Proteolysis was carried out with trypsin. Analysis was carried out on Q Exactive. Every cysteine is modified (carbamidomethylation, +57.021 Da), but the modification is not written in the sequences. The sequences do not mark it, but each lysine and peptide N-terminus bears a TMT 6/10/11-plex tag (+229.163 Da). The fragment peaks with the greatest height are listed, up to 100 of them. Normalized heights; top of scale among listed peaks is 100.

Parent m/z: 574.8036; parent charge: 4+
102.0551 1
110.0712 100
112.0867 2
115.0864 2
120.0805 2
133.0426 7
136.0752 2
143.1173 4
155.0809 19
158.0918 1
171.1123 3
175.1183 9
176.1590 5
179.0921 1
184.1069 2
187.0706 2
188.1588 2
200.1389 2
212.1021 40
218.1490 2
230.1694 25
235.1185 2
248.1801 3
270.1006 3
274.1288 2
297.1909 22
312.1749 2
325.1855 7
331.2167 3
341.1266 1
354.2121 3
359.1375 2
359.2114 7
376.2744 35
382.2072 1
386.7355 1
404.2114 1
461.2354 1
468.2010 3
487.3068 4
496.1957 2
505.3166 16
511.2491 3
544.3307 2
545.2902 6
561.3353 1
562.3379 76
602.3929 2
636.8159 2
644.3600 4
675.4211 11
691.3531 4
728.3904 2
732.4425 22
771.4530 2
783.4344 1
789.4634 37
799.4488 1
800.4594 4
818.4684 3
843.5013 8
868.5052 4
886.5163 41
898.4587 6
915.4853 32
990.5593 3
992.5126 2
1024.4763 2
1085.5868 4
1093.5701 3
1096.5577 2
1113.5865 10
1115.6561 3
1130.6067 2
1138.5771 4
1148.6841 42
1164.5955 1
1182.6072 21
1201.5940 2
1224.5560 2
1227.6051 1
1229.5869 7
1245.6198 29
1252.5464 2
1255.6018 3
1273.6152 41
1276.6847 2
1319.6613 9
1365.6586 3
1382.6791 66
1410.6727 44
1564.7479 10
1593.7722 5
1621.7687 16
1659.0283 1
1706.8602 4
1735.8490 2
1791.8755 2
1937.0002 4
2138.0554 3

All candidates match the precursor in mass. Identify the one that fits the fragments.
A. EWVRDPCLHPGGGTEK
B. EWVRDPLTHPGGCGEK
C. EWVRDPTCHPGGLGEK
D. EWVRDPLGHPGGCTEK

C. Matching the b and y ions to the spectrum gives 10 for A, 11 for B, 20 for C and 10 for D.

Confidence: 0.99
Fragment matches: [(110.0712, "imm H"), (562.3379, "y(3)"), (1382.6791, "a(9)"), (1410.6727, "b(9)"), (1273.6152, "b(8)"), (886.5163, "y(7)"), (212.1021, "internal PGG"), (789.4634, "y(6)"), (376.2744, "y(1)"), (915.4853, "b(5)"), (1245.6198, "a(8)"), (230.1694, "intact tag"), (732.4425, "y(5)"), (155.0809, "internal PG"), (1621.7687, "b(12)"), (505.3166, "y(2)"), (675.4211, "y(4)"), (1564.7479, "b(11)"), (1113.5865, "b(7)"), (359.2114, "b(1)"), (325.1855, "internal PGGL"), (133.0426, "imm C(cam)"), (545.2902, "b(2)"), (898.4587, "b(5)-NH3"), (1593.7722, "a(12)"), (800.4594, "b(4)"), (868.5052, "y(7)-H2O"), (143.1173, "internal GL-CO"), (644.3600, "b(3)"), (1085.5868, "a(7)"), (691.3531, "y(11)++"), (487.3068, "y(2)-H2O"), (331.2167, "a(1)"), (1255.6018, "b(8)-H2O"), (171.1123, "internal GL"), (511.2491, "internal PGGLGE"), (1791.8755, "b(14)"), (235.1185, "internal HP"), (496.1957, "internal PTCH"), (544.3307, "y(3)-H2O"), (112.0867, "imm R-NH3"), (359.1375, "internal PTC"), (187.0706, "internal GE"), (1096.5577, "b(7)-NH3"), (771.4530, "y(6)-H2O"), (102.0551, "imm E"), (382.2072, "internal PGGLG"), (341.1266, "internal PTC-H2O"), (783.4344, "b(4)-NH3"), (461.2354, "y(11)+++")]